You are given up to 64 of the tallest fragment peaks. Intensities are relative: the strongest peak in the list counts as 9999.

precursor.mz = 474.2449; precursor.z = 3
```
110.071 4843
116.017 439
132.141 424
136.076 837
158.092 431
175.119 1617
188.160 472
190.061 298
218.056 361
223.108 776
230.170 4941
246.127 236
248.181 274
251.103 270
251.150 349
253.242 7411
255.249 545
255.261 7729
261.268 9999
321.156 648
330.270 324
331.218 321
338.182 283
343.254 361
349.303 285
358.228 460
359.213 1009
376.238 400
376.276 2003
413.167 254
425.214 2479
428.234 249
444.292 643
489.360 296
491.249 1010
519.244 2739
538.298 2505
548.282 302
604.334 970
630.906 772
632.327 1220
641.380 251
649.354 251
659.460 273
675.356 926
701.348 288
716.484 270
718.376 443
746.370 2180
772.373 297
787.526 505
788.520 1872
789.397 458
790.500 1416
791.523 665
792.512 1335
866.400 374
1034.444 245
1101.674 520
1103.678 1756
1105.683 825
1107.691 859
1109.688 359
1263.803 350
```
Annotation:
175.119	y1
338.182	y2
425.214	y3
538.298	y4
675.356	y5
789.397	y6
359.213	b1
519.244	b2
632.327	b3
746.370	b4
158.092	y1-NH3
321.156	y2-NH3
772.373	y6-NH3
866.400	b5-NH3
331.218	a1
491.249	a2
604.334	a3
718.376	a4
110.071	H immonium
136.076	Y immonium
230.170	intact tag
Suggested sequence: (+229.16)-EC(+57.02)LNHLSYR, probability 99%
Mass error: -0.2 ppm
Explained intensity: 39%
Backbone bonds with an ion: 8 of 8
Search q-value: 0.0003
Source protein: Metaxin (MGAL_10B080881, A0A8B6C5T7)
Position in protein: 179-187
Measured neutral mass: 1419.713 Da

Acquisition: The sample was obtained from Mytilus galloprovincialis. Recorded for this sample: run type: fraction series; material: gills; mixed conditions: control, solvent control (acetone) and TDCPP 10 µg/L at 7 and 28 days; extract: high pH reversed-phase peptide fraction; fraction: fraction 6. Protease used: trypsin. MS instrument: LTQ Orbitrap Elite.